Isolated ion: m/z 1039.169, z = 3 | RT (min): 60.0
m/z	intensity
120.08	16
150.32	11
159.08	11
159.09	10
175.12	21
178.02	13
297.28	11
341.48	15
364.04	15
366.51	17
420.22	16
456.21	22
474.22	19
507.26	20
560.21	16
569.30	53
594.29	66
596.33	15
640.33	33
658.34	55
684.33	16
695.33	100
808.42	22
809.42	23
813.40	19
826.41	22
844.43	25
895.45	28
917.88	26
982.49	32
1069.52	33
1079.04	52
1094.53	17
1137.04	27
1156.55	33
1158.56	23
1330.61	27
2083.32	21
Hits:
1. GTSDLLAWDPLFGPSLDSSSSSSLTSSSSAR, probability 0.99
Molecular formula: C132H207N35O52
Calculated mass: 3114.4629 Da
Explained intensity: 74%
Bond coverage: 16 of 30
Explained peaks: [(175.12, "y1"), (420.22, "y4"), (507.26, "y5"), (594.29, "y6"), (695.33, "y7"), (808.42, "y8"), (895.45, "y9"), (982.49, "y10"), (1069.52, "y11"), (1156.55, "y12"), (1330.61, "y14"), (1079.04, "y22 2+"), (159.08, "b2"), (474.22, "b5"), (658.34, "b7"), (844.43, "b8"), (456.21, "b5-H2O"), (569.30, "b6-H2O"), (640.33, "b7-H2O"), (826.41, "b8-H2O"), (120.08, "immonium F"), (159.09, "immonium W"), (809.42, "y8 M+1")]

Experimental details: Sample organism: Homo sapiens. Enzyme: trypsin. MS/MS fragmentation: HCD.